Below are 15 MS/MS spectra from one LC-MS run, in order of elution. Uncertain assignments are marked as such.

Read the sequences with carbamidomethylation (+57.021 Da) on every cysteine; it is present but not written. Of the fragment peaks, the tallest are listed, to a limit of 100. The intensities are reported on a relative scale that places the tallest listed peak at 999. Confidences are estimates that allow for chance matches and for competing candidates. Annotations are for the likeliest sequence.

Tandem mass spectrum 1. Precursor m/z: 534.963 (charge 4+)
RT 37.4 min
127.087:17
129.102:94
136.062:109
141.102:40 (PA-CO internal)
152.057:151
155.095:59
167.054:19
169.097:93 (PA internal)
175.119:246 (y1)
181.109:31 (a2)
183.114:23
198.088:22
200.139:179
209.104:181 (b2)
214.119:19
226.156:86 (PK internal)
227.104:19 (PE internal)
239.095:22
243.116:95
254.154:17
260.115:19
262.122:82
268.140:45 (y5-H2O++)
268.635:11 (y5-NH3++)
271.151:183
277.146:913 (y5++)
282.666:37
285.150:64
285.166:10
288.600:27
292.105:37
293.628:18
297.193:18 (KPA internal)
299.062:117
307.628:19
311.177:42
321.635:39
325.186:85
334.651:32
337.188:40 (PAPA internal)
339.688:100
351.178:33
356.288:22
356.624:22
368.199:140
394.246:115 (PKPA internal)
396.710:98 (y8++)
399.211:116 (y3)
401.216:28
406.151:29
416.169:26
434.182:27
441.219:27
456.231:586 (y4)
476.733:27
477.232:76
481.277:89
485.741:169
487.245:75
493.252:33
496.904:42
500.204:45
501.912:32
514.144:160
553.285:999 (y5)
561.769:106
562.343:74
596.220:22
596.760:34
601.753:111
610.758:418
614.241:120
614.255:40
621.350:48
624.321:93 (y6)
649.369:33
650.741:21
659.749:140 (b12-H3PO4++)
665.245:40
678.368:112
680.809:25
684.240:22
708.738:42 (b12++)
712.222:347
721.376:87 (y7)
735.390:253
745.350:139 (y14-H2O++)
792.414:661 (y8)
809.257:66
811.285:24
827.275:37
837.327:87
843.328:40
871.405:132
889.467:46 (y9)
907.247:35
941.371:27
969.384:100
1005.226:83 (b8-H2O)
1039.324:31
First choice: HAS(+79.97)SS(+79.97)PES(+79.97)PKPAPAPGSHR (confidence 45%) / HASS(+79.97)S(+79.97)PES(+79.97)PKPAPAPGSHR (confidence 35%) / HAS(+79.97)S(+79.97)SPES(+79.97)PKPAPAPGSHR (confidence 10%) / HAS(+79.97)S(+79.97)S(+79.97)PESPKPAPAPGSHR (confidence 5%)
Same sequence; the site is what is uncertain.
From protein: Serine/arginine repetitive matrix protein 2 (SRRM2, Q9UQ35)

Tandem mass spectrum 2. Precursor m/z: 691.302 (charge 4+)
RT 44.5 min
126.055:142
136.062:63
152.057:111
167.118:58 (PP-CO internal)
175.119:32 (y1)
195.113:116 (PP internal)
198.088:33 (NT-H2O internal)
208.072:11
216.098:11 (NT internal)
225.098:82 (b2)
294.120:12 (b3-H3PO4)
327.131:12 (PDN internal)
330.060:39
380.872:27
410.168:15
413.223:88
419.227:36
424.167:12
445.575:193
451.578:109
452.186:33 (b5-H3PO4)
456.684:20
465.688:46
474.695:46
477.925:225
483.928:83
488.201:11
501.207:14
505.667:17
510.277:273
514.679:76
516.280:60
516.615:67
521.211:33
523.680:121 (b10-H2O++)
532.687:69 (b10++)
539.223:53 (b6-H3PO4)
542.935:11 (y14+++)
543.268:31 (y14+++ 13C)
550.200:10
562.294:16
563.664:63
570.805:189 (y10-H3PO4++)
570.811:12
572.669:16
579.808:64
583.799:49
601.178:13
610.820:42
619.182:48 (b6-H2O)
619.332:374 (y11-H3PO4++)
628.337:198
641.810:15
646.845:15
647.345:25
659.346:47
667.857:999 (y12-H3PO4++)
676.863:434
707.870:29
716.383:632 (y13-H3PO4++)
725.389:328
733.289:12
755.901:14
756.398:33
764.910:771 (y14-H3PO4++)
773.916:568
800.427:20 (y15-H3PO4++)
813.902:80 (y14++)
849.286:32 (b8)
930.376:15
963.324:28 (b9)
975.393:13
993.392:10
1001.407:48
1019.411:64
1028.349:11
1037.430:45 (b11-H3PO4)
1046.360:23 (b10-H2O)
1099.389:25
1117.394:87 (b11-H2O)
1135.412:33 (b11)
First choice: SHS(+79.97)GTSPDNTAPPPPPPRPQPSHS(+79.97)R selected as M+1 (confidence 25%) / SHSGTS(+79.97)PDNTAPPPPPPRPQPSHS(+79.97)R selected as M+1 (confidence 20%) / SHS(+79.97)GTSPDNTAPPPPPPRPQPS(+79.97)HSR selected as M+1 (confidence 20%) / SHSGTS(+79.97)PDNTAPPPPPPRPQPS(+79.97)HSR selected as M+1 (confidence 15%)
Same sequence; the site is what is uncertain.
From protein: RalBP1-associated Eps domain-containing protein 1 (REPS1, Q96D71)

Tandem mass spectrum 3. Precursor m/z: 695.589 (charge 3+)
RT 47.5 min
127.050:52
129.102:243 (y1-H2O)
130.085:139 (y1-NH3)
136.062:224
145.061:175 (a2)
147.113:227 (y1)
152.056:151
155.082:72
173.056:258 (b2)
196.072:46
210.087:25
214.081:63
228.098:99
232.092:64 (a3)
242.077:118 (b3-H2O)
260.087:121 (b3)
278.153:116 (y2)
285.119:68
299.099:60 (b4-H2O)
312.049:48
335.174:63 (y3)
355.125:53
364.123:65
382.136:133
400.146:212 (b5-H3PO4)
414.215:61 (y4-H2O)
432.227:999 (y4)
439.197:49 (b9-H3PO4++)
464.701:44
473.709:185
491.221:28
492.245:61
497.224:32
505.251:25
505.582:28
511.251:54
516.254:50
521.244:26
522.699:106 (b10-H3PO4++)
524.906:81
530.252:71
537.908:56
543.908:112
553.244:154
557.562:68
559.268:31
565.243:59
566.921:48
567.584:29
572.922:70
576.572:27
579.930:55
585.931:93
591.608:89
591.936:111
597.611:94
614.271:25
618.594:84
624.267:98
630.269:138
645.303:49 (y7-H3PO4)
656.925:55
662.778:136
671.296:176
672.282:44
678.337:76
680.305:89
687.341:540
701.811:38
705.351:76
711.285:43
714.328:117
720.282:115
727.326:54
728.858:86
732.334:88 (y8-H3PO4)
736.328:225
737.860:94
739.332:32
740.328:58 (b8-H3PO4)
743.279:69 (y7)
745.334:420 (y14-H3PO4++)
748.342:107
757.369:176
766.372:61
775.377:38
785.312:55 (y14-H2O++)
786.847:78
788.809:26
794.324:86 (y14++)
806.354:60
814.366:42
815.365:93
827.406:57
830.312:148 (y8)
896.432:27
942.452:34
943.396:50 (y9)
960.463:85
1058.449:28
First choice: DGSGT(+79.97)PSRHS(+79.97)LSGSS(+79.97)PGMK (confidence 60%) / DGS(+79.97)GTPSRHS(+79.97)LSGSS(+79.97)PGMK (confidence 15%) / DGSGT(+79.97)PSRHS(+79.97)LSGS(+79.97)SPGMK (confidence 10%) / DGSGT(+79.97)PS(+79.97)RHSLSGSS(+79.97)PGMK (confidence 5%)
Same sequence; the site is what is uncertain.
From protein: Serine/arginine repetitive matrix protein 2 (SRRM2, Q9UQ35)

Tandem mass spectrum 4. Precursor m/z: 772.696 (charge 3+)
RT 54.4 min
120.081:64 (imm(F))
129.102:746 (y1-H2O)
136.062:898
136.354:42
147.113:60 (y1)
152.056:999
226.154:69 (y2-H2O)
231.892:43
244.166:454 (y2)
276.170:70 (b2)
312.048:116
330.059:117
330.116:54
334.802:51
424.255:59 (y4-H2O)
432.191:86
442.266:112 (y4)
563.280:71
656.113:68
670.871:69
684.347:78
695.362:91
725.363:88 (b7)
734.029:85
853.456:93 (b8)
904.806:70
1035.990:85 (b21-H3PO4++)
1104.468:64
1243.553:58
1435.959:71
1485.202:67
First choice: KFSGFSAKPNNSGEAPSS(+79.97)PTPK selected as M+1 (confidence 50%) / KFSGFSAKPNNSGEAPS(+79.97)SPTPK selected as M+1 (confidence 30%) / KFSGFSAKPNNSGEAPSSPT(+79.97)PK selected as M+1 (confidence 10%)
Same sequence; the site is what is uncertain.
From protein: DNA ligase 3 (LIG3, P49916)

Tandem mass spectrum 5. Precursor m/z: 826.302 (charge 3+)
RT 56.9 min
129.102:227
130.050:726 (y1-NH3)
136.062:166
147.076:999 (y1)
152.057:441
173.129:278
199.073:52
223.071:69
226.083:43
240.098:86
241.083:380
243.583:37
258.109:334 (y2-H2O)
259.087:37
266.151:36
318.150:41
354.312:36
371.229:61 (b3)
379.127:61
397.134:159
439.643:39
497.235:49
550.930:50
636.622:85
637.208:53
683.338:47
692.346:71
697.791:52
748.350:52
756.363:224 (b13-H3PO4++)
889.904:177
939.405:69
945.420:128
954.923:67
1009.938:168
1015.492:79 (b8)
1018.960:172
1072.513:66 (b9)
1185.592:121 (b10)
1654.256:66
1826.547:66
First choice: KLEKEEEEGIS(+79.97)QES(+79.97)S(+79.97)EEEQ (confidence 85%)
Calculated mass: 2475.8857 Da
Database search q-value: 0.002
From protein: High mobility group protein HMG-I/HMG-Y (HMGA1, P17096)
Order not shown by the fragments: K1-E3, K4-E8, S11-E18

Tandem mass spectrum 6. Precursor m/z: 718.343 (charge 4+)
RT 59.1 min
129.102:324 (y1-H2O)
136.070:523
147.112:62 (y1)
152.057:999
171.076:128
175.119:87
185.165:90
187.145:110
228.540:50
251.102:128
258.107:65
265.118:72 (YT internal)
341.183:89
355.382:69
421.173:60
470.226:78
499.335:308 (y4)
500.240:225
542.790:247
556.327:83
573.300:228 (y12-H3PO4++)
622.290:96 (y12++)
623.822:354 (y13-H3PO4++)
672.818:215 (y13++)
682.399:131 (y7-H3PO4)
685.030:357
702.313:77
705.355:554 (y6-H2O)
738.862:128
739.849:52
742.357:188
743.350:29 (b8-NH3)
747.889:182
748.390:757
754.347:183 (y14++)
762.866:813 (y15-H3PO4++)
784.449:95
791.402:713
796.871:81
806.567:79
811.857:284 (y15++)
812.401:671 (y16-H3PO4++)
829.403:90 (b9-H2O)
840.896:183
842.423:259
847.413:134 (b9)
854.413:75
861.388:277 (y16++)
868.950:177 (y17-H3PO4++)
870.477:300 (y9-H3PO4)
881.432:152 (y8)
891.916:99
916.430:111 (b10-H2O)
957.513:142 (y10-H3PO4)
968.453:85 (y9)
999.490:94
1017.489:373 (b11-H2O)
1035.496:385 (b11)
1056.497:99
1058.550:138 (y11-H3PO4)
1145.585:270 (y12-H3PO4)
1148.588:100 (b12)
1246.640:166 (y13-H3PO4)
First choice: KVTGTEGSSSTLVDYTSTSSTGGS(+79.97)PVRK selected as M+1 (confidence 95%)
Calculated mass: 2868.3390 Da
From protein: E3 ubiquitin-protein ligase RBBP6 (RBBP6, Q7Z6E9)
Order not shown by the fragments: K1-S9, S10-T11, S17-S19, T21-S24, P25-R27

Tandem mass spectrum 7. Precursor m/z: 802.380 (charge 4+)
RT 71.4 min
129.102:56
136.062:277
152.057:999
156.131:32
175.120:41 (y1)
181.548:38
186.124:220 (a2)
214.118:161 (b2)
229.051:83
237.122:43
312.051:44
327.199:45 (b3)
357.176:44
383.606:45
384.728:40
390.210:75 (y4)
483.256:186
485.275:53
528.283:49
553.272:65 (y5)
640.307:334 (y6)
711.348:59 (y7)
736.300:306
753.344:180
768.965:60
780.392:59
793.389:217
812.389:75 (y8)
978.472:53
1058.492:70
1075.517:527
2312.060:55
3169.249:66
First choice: NVLLNSLQKEDKS(+79.97)PETGTAGGSSTASYSAGR selected as M+1 (confidence 35%) / NVLLNS(+79.97)LQKEDKSPETGTAGGSSTASYSAGR selected as M+1 (confidence 20%) / NVLLNSLQKEDKSPETGTAGGSS(+79.97)TASYSAGR selected as M+1 (confidence 10%) / NVLLNSLQKEDKSPETGTAGGS(+79.97)STASYSAGR selected as M+1 (confidence 10%)
Same sequence; the site is what is uncertain.

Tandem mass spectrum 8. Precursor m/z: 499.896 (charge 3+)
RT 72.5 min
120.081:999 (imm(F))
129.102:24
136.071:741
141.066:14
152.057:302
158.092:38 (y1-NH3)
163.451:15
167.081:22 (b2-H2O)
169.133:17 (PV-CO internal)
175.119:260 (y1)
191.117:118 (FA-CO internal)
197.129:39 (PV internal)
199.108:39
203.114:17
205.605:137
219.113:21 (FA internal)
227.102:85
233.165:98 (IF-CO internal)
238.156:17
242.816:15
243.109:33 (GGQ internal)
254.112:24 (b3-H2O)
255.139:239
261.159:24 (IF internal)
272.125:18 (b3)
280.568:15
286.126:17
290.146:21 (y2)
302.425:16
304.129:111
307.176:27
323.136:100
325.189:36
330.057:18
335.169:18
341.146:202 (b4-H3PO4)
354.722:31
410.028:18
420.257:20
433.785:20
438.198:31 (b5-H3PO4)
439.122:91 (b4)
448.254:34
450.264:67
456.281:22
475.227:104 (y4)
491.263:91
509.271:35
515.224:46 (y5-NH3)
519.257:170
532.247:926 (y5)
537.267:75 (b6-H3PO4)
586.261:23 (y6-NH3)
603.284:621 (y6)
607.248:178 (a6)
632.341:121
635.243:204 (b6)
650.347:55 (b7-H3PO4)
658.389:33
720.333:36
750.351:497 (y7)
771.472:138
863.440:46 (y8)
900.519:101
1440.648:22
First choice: PSSS(+79.97)PVIFAGGQDR (confidence 90%) / PS(+79.97)SSPVIFAGGQDR (confidence 5%)
Same sequence; the site is what is uncertain.
Calculated mass: 1496.6661 Da
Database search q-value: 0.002
From protein: Poly(rC)-binding protein 2 (PCBP2, Q15366)
Order not shown by the fragments: P1-S3, P5-V6, G11-Q12

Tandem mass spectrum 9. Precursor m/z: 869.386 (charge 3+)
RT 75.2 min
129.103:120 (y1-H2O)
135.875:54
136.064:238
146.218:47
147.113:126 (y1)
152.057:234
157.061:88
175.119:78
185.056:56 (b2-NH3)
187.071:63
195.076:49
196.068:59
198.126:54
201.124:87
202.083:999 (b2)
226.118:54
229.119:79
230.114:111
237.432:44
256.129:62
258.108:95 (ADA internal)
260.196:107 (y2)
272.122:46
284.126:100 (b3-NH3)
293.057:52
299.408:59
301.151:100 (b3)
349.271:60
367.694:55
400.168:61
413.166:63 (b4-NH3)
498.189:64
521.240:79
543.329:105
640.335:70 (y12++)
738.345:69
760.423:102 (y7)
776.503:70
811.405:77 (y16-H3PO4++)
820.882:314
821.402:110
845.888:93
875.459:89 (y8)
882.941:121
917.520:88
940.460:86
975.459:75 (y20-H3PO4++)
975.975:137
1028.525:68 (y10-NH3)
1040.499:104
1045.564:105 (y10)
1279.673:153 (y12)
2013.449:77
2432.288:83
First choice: SNVEEADAAMAAS(+79.97)PHAVDGNTVELK (confidence 90%)
Calculated mass: 2605.1367 Da
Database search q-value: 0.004
From protein: Heterogeneous nuclear ribonucleoprotein A0 (HNRNPA0, Q13151)
Order not shown by the fragments: S1-N2, E4-S13, P14-H15, A16-V17, G19-E23

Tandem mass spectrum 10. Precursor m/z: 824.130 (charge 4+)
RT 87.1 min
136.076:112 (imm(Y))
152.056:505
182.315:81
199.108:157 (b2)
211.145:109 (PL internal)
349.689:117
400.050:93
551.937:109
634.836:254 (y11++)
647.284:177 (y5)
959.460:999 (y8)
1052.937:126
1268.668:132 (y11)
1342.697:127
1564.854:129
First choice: TPSTPQSQHFYQMPT(+79.97)PDPLVPSKPMEDR selected as M+2 (confidence 20%) / TPST(+79.97)PQSQHFYQMPTPDPLVPSKPMEDR selected as M+2 (confidence 15%) / TPSTPQSQHFY(+79.97)QMPTPDPLVPSKPMEDR selected as M+2 (confidence 10%) / TPS(+79.97)TPQSQHFYQMPTPDPLVPSKPMEDR selected as M+2 (confidence 5%)
Same sequence; the site is what is uncertain.

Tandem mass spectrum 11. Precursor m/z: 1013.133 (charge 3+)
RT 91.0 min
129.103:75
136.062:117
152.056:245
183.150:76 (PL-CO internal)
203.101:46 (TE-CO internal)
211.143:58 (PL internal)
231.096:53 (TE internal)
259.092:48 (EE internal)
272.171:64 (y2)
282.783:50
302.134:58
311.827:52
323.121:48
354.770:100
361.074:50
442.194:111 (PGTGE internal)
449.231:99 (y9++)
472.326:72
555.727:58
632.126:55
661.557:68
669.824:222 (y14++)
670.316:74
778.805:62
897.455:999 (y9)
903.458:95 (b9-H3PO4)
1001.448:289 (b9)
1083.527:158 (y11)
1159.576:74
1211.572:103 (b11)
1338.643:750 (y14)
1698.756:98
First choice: RSSLGLS(+79.97)GYPLTEEEPGTGEPGPGGPYPR (confidence 20%) / RSS(+79.97)LGLSGYPLTEEEPGTGEPGPGGPYPR (confidence 15%) / RS(+79.97)SLGLSGYPLTEEEPGTGEPGPGGPYPR (confidence 15%) / RSSLGLSGY(+79.97)PLTEEEPGTGEPGPGGPYPR (confidence 5%)
Same sequence; the site is what is uncertain.

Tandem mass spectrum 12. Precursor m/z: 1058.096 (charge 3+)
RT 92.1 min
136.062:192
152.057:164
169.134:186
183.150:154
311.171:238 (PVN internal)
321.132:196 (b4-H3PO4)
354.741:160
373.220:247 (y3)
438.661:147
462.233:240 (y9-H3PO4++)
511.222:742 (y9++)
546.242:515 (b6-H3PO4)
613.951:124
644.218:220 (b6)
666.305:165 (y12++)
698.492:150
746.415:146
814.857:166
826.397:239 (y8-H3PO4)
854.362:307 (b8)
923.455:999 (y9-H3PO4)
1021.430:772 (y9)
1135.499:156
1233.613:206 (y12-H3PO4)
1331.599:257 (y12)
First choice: HGGS(+79.97)PQPLATT(+79.97)PLS(+79.97)QEPVNPPSEAS(+79.97)PTR (confidence 40%) / HGGS(+79.97)PQPLAT(+79.97)T(+79.97)PLSQEPVNPPSEAS(+79.97)PTR (confidence 25%) / HGGS(+79.97)PQPLAT(+79.97)TPLS(+79.97)QEPVNPPSEAS(+79.97)PTR (confidence 10%) / HGGS(+79.97)PQPLATT(+79.97)PLS(+79.97)QEPVNPPS(+79.97)EASPTR (confidence 5%)
Same sequence; the site is what is uncertain.
From protein: Serine/arginine repetitive matrix protein 2 (SRRM2, Q9UQ35)

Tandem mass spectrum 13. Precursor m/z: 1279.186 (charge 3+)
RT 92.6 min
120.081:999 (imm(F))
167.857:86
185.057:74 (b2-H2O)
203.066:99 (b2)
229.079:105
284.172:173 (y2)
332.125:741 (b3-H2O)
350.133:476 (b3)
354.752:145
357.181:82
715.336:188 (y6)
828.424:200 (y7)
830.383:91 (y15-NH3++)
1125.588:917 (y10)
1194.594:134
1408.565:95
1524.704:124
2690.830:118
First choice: DSFIENS(+79.97)S(+79.97)SNCTSGSSKPNSPSIS(+79.97)PSILSNTEHK (confidence 15%) / DSFIENS(+79.97)SS(+79.97)NCTSGSSKPNSPSIS(+79.97)PSILSNTEHK (confidence 15%) / DSFIENSS(+79.97)S(+79.97)NCTSGSSKPNSPSIS(+79.97)PSILSNTEHK (confidence 15%)
Same sequence; the site is what is uncertain.

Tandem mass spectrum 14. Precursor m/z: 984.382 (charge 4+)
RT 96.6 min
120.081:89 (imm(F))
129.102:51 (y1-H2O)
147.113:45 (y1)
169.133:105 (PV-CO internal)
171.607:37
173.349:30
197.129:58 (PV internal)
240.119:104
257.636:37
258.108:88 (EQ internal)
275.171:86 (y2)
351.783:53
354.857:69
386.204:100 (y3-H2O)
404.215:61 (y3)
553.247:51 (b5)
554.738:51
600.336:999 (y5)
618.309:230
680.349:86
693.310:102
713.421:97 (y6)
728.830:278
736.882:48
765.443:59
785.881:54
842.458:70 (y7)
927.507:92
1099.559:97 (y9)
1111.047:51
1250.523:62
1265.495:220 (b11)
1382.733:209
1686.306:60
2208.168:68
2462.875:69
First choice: NGFPHPEPDCNPS(+79.97)EAAS(+79.97)EESNS(+79.97)EIEQEIPVEQK (confidence 20%) / NGFPHPEPDCNPS(+79.97)EAASEES(+79.97)NS(+79.97)EIEQEIPVEQK (confidence 20%) / NGFPHPEPDCNPSEAAS(+79.97)EES(+79.97)NS(+79.97)EIEQEIPVEQK (confidence 20%) / NGFPHPEPDCNPS(+79.97)EAAS(+79.97)EES(+79.97)NSEIEQEIPVEQK (confidence 20%)
Same sequence; the site is what is uncertain.
From protein: Nucleolar RNA helicase 2 (DDX21, Q9NR30)

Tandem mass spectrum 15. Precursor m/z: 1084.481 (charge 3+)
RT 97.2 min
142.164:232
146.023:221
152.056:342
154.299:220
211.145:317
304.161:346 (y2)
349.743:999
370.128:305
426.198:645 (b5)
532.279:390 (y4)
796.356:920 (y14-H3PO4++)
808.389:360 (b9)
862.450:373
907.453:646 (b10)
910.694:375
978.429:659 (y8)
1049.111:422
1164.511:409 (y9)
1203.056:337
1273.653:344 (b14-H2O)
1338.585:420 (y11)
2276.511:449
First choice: PGAAEPEVGVPSSLSPSS(+79.97)PSSSWTETDVEER (confidence 35%) / PGAAEPEVGVPSSLS(+79.97)PSSPSSSWTETDVEER (confidence 20%) / PGAAEPEVGVPSSLSPSSPS(+79.97)SSWTETDVEER (confidence 10%) / PGAAEPEVGVPSSLSPS(+79.97)SPSSSWTETDVEER (confidence 10%)
Same sequence; the site is what is uncertain.

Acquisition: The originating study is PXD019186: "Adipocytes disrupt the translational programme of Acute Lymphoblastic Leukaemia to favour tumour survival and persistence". Organism of origin: Homo sapiens. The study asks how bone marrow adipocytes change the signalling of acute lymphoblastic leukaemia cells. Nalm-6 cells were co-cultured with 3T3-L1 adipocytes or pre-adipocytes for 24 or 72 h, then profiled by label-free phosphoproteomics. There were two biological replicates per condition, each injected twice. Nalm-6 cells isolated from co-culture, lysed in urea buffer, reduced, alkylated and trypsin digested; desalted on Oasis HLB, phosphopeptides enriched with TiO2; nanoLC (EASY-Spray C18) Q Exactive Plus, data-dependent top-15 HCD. Sample conditions: strain: Nalm-6; material: leukaemia cells isolated from co-culture; health: acute lymphoblastic leukaemia; medium: RPMI 1640 with 10% FBS; extract: phosphopeptides (TiO2 enrichment). The protease here was trypsin.